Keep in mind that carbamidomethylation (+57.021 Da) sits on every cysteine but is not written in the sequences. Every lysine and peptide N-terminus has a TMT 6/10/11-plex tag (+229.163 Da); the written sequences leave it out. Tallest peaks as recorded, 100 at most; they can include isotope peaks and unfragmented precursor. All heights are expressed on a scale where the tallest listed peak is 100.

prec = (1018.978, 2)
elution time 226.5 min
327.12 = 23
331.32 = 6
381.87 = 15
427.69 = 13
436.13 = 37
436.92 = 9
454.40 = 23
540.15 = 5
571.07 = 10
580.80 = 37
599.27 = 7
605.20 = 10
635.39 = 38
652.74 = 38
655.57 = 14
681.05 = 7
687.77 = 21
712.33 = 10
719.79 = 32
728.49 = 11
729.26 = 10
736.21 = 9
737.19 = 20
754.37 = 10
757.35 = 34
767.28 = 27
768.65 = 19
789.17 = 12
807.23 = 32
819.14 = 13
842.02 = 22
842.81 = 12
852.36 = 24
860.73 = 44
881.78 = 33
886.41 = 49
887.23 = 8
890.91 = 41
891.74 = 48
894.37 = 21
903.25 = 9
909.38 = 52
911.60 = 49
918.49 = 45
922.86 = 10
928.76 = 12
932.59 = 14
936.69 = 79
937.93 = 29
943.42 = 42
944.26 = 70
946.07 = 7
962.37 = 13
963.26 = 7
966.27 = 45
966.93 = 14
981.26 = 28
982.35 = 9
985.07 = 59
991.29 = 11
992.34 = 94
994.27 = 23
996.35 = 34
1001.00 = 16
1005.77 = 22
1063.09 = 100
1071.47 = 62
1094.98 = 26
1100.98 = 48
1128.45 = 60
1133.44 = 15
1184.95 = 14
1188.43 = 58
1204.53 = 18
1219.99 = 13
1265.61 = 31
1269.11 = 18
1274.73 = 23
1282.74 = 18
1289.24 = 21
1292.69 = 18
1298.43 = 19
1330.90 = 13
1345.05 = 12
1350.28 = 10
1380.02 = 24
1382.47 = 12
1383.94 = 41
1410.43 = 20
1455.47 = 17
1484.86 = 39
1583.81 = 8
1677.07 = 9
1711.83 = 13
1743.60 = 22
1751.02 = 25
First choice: VLEWEGAGGPGDSVQCF
Assignment confidence: near certain
Close rivals: none found
Mods: only the fixed ones; Calculated monoisotopic mass: 2035.9512 Da; Share of listed intensity explained: 17%; Protein: Gamma-glutamylaminecyclotransferase (Ggact, Q4KM86); Residues: 97-113; Neutral mass: 2035.941 Da; Cleavage: one end was not made by the enzyme
Peak annotations:
mz,ion
436.13,y3-H2O+
737.19,y6-H2O+
757.35,b4+
886.41,b5+
887.23,b5+ isotope
909.38,y8+
943.42,b6+
966.27,y9+
1071.47,b8+
1128.45,b9+
1583.81,b14+
1711.83,b15+

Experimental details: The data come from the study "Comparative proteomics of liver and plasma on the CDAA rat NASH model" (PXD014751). Sample source (organism): Rattus norvegicus. Conditions of this sample: strain: Han Wistar (RjHan:WI); time: 12 weeks on diet; diet: CDAA and CSAA animals mixed in one TMT plex. The protease here was trypsin. Fragment spectra were generated by CID and measured on Orbitrap Fusion Lumos. Expect fragment mass errors of up to 0.5 m/z.